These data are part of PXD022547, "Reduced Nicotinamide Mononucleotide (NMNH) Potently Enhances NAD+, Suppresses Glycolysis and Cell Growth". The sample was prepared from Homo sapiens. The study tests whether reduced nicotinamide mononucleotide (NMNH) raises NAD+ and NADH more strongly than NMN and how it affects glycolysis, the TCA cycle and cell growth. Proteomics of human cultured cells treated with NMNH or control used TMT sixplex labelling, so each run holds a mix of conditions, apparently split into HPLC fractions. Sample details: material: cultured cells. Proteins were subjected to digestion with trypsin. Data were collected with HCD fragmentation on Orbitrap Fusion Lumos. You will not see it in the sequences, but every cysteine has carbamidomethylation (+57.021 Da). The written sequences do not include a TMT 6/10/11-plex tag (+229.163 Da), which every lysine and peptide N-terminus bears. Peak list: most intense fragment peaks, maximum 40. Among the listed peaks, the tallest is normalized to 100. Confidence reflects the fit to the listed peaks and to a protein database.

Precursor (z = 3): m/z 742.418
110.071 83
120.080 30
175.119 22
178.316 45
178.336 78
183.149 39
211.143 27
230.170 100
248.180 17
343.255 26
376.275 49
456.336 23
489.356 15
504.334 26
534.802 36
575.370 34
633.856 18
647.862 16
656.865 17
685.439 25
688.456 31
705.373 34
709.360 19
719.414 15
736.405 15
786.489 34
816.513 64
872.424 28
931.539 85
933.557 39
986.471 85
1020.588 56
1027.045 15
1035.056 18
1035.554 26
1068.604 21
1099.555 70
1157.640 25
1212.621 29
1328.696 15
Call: LITQTFSHHN(+0.98)QLAQK
ID confidence: 99%
Molecular formula: C94[13C]8H163N25[15N]2O28
Calculated monoisotopic mass: 2224.2370 Da
Intensity explained: 59%
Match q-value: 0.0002
From protein: Nuclear migration protein nudC (NUDC, Q9Y266)
Location: 54-68
Species: Homo sapiens
Residues whose order the peaks leave open: T3-Q4
Matched peaks:
  230.17 whole tag
  931.54 y6
  110.07 imm(H)
  816.51 y5
  1020.59 b7
  376.28 y1
  933.56 b6
  534.80 y7++
  786.49 b5
  705.37 b10++
  575.37 y3
  688.46 y4
  120.08 imm(F)
  343.26 b1
  504.33 y2
  1157.64 b8
  685.44 b4
  456.34 b2
  1068.60 y7
  647.86 b9++
  736.41 precursor-H2O+++